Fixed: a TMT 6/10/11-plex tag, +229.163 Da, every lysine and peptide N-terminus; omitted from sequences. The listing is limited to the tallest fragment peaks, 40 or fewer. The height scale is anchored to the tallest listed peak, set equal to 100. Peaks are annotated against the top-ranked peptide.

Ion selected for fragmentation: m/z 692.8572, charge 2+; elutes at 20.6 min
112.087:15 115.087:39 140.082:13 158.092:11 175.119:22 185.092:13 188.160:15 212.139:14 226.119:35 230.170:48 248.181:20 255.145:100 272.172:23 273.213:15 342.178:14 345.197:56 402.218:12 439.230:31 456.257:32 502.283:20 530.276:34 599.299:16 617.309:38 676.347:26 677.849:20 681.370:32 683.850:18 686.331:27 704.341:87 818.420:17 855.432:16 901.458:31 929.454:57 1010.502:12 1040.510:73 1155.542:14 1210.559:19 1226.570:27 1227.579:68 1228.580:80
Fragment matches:
175.119: y1
272.172: y2
456.257: y4
681.370: y6
855.432: y8
1040.510: y10
345.197: b1
402.218: b2
530.276: b3
617.309: b4
704.341: b5
929.454: b7
158.092: y1-NH3
255.145: y2-NH3
342.178: y3-NH3
439.230: y4-NH3
599.299: b4-H2O
686.331: b5-H2O
502.283: a3
676.347: a5
901.458: a7
683.850: prec-H2O^2
185.092: SP internal
226.119: PQ internal
112.087: imm(R-NH3)
230.170: whole tag
Best match: DGQSSPQPSPR (prob. 99%)
Modified residues: only the fixed ones
Elemental formula: C54[13C]4H94N17[15N]O21
Calculated mass: 1383.6945 Da
Precursor mass error: +3.8 ppm
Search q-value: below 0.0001
Protein's organism: Homo sapiens
Residues whose order the peaks leave open: P6-Q7, P8-S9

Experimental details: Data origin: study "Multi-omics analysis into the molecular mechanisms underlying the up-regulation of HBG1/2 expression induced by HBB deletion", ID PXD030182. The sample under study is from Homo sapiens. The study asks how homozygous knockout of HBB in the human erythroid progenitor cell line HUDEP2 leads to up-regulation of HBG1/2 (fetal globin). Wild-type and HBB-knockout cells (three biological replicates each) were compared by ATAC-seq, RNA-seq, TMT-labelled proteomics and TiO2-enriched phosphoproteomics. Sample conditions: strain: HUDEP2; material: cells; mixed conditions: wild type and HBB knockout. Proteolysis was carried out with trypsin. How were the spectra acquired? On LTQ Orbitrap, using HCD.